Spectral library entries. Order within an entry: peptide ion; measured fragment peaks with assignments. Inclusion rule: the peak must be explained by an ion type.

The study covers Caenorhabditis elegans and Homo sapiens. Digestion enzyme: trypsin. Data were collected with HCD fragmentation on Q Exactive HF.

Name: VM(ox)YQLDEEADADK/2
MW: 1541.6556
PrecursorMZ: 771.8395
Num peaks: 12
129.103 59 y1-H2O
130.086 32 y1-NH3
136.076 53 imm(Y)
147.113 78 y1
183.113 39 b2-CH4SO
247.111 100 b2
333.178 33 y3
448.203 27 y4
519.242 33 y5
892.355 44 y8
1005.430 48 y9
1296.555 59 y11
Confidence: confident

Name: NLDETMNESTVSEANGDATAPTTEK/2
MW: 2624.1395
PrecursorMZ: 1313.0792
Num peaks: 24
200.139 20 a2
228.136 25 b2
244.093 8 int. NE
258.145 8 y2-H2O
343.161 10 b3
377.203 14 y3
429.194 7 int. PTTE
472.201 14 b4
555.245 7 b5-H2O
557.297 12 y5-H2O
573.256 8 b5
575.304 100 y5
646.338 34 y6
747.387 13 y7
818.432 12 y8
819.433 12 y8 iso1
947.369 8 b8
990.474 12 y10
1104.498 13 y11
1175.548 12 y12
1304.560 10 parent-NH3(2+)
1374.598 8 y14-NH3
1391.620 23 y14
1392.631 30 y14 iso1
Confidence: confident

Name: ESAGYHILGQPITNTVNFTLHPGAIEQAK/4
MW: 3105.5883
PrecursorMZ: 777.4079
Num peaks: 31
216.098 19 int. TN
218.150 10 y2
299.135 13 int. TNT-H2O
312.192 14 int. PIT
317.146 12 int. TNT
346.209 8 y3
475.252 10 y4
627.250 18 b6-H2O
645.263 21 b6
713.381 20 y13(2+)
716.398 11 y7
730.352 8 a7
740.337 23 b7-H2O
758.346 19 b7
762.911 11 y14(2+)
813.448 100 y8
853.422 21 b8-H2O
870.461 12 y16(2+)
871.440 17 b8
910.447 13 b9-H2O
912.471 10 y17-NH3(2+)
920.983 22 y17(2+)
928.457 18 b9
950.518 20 y9
1028.515 11 a10
1038.502 25 b10-H2O
1056.511 61 b10
1063.589 11 y10
1164.635 15 y11
1311.712 8 y12
1425.752 18 y13
Confidence: confident